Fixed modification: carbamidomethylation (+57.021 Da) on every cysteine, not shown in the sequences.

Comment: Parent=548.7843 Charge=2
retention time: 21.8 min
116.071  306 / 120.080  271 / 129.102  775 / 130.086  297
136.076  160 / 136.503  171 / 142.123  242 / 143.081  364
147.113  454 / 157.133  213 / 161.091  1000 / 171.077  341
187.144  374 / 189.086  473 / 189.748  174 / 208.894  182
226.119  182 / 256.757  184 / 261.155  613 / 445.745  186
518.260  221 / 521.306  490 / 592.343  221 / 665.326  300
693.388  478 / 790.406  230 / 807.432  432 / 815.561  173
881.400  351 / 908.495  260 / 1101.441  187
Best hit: TSTNTAFLNK
ID confidence: confident
PTMs: none
Precursor mass error: -1.8 ppm
Matched intensity: 59%
Backbone bonds with an ion: 7 of 9
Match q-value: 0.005
Observed mass: 1095.554 Da
Order taken from the database: T1-S2, F7-L8
Peak identities:
* 120.080 = imm. F
* 129.102 = y1-H2O
* 130.086 = y1-NH3
* 147.113 = y1
* 161.091 = a2
* 171.077 = b2-H2O
* 189.086 = b2
* 261.155 = y2
* 521.306 = y4
* 592.343 = y5
* 693.388 = y6
* 790.406 = y7-NH3
* 807.432 = y7

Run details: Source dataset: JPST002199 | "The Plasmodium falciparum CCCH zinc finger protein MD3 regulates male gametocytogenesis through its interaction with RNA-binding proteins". Sample details: organism: Plasmodium falciparum. Enzyme: trypsin. Fragmentation was done with HCD.